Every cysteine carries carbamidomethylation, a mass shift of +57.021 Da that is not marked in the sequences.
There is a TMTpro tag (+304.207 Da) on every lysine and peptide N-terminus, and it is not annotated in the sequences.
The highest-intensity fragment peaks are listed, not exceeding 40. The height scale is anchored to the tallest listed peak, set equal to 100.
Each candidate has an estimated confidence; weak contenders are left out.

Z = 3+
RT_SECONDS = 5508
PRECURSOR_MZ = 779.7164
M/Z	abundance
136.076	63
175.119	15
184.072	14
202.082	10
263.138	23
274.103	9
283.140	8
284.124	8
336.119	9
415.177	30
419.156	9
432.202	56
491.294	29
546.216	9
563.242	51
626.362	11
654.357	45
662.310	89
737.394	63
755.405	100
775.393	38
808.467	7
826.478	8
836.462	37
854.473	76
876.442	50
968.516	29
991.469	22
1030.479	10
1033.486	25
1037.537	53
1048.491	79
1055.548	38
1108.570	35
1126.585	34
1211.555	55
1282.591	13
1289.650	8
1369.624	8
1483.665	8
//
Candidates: {"WYTVNSAYGDTIVMPCR": "99%"}
Modifications: only the fixed ones; Precursor mass error: +0.8 ppm; Matched intensity: 94%; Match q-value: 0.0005; From protein: CD166 antigen (Alcam, O35112); Location: 28-44; Precursor neutral mass: 2336.127 Da; Specificity: one end was not made by the enzyme; Residues whose order the peaks leave open: P15-C16
Fragment ions:
175.119 → y1
432.202 → y3
563.242 → y4
662.310 → y5
775.393 → y6
876.442 → y7
991.469 → y8
1048.491 → y9
1211.555 → y10
1282.591 → y11
1369.624 → y12
1483.665 → y13
491.294 → b1
654.357 → b2
755.405 → b3
854.473 → b4
968.516 → b5
1055.548 → b6
1126.585 → b7
1289.650 → b8
415.177 → y3-17
546.216 → y4-17
1030.479 → y9-18
737.394 → b3-18
836.462 → b4-18
1037.537 → b6-18
1108.570 → b7-18
626.362 → a2
826.478 → a4
184.072 → NS-18 internal
202.082 → NS internal
274.103 → GDT internal
336.119 → YGD internal
136.076 → immonium Y

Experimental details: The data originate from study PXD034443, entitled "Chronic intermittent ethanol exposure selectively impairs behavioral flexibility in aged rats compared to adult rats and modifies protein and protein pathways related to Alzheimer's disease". Organism(s): Rattus norvegicus. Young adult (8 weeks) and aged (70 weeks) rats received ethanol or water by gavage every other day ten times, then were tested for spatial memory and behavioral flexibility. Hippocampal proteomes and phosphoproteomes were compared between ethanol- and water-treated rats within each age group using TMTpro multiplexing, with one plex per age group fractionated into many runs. Sample conditions: material: hippocampus; time: young adult (8 weeks old at start); tmt mix: ethanol gavage and water gavage rats; fraction: 9. The proteins underwent trypsin digestion. Note that the instrument was Q Exactive HF.